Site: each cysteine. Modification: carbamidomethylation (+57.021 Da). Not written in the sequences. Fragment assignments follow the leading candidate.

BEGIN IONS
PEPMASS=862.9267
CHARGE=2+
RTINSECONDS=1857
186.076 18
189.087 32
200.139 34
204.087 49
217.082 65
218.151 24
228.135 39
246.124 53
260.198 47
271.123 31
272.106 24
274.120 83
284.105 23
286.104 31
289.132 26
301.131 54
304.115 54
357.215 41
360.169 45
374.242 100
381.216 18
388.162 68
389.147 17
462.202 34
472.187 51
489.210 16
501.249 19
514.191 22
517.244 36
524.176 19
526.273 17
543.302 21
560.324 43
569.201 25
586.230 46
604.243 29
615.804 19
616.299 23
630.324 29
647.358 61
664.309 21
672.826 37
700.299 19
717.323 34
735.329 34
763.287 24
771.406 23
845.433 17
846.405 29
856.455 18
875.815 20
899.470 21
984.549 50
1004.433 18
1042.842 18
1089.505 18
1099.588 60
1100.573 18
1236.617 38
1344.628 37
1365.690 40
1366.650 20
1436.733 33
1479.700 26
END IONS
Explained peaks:
y9+ 1099.588
b4-NH3+ 472.187
b3+ 360.169
y11+ 1365.690
y10+ 1236.617
b11++ 672.826
b11+ 1344.628
y2-H2O+ 200.139
y12+ 1436.733
b2-H2O+ 271.123
b2+ 289.132
b2-NH3+ 272.106
y2+ 218.151
b6+ 763.287
b11-NH3++ 664.309
b10++ 615.804
y3+ 381.216
b8+ 1004.433
b4+ 489.210
Proposed peptide: CKAEHDQLLLNYAK and a sodium ion in place of a proton (+21.982 Da), position not fixed by the fragments [0.90]
From protein: Lamin-B1 (LMNB1, P20700); Taxon: Homo sapiens; Observed mass: 1723.839 Da

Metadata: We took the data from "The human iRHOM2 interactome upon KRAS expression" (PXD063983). This one is from Homo sapiens. The sample: material: cells (anti-HA immunoprecipitate); genotype: HA-iRhom2 wild type; treatment: KRAS G12V expression; medium: DMEM high glucose with 10% FBS; extract: anti-HA pull-down, on-bead tryptic digest. Digestion was done with trypsin. Instrument used: Q Exactive. Fragmentation used: HCD.